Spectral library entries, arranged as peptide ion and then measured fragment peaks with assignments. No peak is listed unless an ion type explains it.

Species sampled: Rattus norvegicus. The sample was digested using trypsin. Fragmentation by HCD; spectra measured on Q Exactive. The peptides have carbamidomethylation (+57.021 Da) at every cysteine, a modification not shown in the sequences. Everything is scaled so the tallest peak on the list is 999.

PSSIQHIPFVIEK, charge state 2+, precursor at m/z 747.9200
```
147.11 | 817 <y1>
157.10 | 129 <a2>
167.08 | 149 <b2-H2O>
173.13 | 344 <internal-SI-CO>
185.09 | 221 <b2>
185.17 | 296 <internal-VI-CO>
201.12 | 225 <internal-SI>
213.16 | 253 <internal-VI>
215.14 | 135 <internal-IE-CO>
243.13 | 155 <internal-IE>
245.13 | 206 <internal-PF>
251.15 | 147 <internal-HI>
254.11 | 379 <b3-H2O>
258.14 | 488 <y2-H2O>
272.12 | 352 <b3>
276.16 | 419 <y2>
344.20 | 153 <internal-PFV>
379.21 | 197 <internal-IQH>
389.24 | 362 <y3>
488.31 | 151 <y4>
513.26 | 146 <b5>
622.33 | 125 <a6>
650.32 | 508 <b6>
699.39 | 132 <y12²⁺>
732.43 | 999 <y6>
763.41 | 902 <b7>
845.50 | 197 <y7>
982.56 | 307 <y8>
1089.57 | 137 <b10-NH3>
1106.60 | 258 <b10>
```
Confidence in the match: confident, 99%

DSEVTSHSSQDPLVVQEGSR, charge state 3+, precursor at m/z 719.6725
```
175.12 | 243 <y1>
183.15 | 161 <internal-PL-CO>
185.06 | 82 <b2-H2O>
200.14 | 70 <internal-VQ-CO>
203.07 | 80 <b2>
211.14 | 182 <internal-PL>
228.13 | 241 <internal-VQ>
314.10 | 176 <b3-H2O>
319.17 | 182 <y3>
326.17 | 65 <internal-DPL>
332.11 | 142 <b3>
431.18 | 93 <b4>
448.22 | 209 <y4>
492.77 | 57 <y9²⁺>
559.24 | 63 <y5-NH3>
576.27 | 375 <y5>
675.34 | 999 <y6>
774.41 | 782 <y7>
843.35 | 112 <b8>
887.48 | 132 <y8>
984.55 | 313 <y9>
1058.43 | 88 <b10>
1155.44 | 115 <b11-H2O>
1173.47 | 613 <b11>
1383.59 | 110 <b13>
```
Confidence in the match: confident, 99%